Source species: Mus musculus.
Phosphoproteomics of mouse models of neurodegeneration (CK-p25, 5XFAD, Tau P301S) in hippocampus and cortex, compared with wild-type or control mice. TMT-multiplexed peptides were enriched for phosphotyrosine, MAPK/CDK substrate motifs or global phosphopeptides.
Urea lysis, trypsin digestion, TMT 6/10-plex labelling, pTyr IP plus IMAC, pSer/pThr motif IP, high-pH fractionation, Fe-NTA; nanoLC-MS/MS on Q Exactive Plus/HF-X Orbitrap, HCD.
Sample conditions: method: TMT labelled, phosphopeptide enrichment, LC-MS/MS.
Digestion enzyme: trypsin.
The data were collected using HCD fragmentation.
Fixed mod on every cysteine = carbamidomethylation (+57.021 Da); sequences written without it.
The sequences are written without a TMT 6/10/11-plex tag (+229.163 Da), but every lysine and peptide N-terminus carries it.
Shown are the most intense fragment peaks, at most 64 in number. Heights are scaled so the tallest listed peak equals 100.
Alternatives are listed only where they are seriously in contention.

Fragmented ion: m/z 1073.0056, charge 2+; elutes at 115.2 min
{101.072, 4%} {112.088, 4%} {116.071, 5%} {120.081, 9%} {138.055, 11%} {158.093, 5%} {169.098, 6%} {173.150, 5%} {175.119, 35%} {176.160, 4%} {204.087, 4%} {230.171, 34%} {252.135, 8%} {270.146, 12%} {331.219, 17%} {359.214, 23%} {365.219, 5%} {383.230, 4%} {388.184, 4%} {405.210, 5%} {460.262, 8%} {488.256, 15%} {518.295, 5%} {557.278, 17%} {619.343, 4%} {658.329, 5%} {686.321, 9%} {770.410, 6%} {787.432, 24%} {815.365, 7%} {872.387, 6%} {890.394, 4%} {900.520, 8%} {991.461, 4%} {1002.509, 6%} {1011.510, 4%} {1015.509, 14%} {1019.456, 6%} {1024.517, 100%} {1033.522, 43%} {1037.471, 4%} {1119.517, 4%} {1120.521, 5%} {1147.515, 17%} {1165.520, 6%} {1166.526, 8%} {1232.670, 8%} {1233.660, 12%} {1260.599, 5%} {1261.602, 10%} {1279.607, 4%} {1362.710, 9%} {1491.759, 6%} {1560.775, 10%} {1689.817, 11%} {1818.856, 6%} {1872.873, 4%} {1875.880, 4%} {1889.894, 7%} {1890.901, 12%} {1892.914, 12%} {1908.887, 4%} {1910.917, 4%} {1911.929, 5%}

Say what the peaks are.
175.119 -> y1 +R, 405.210 -> y3 +TE, 518.295 -> y4 +I, 619.343 -> y5 +T, 787.432 -> y7 +PA, 900.520 -> y8 +I, 1232.670 -> y11 +GFQ, 359.214 -> b1 +E, 488.256 -> b2 +E, 158.093 -> y1-NH3, 388.184 -> y3-NH3, 770.410 -> y7-NH3, 557.278 -> b3-H3PO4, 686.321 -> b4-H3PO4, 815.365 -> b5-H3PO4, 872.387 -> b6-H3PO4, 1019.456 -> b7-H3PO4, 1147.515 -> b8-H3PO4, 1260.599 -> b9-H3PO4, 331.219 -> a1, 460.262 -> a2, 252.135 -> PAT-H2O internal, 270.146 -> PAT internal, 383.230 -> IPAT internal, 101.072 -> imm. Q, 112.088 -> imm. R-NH3, 120.081 -> imm. F, 230.171 -> tag ion

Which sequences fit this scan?
EES[Phospho]EEGFQIPATITER
Confidence in the match: confident
Could also be: nothing close

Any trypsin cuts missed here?
No.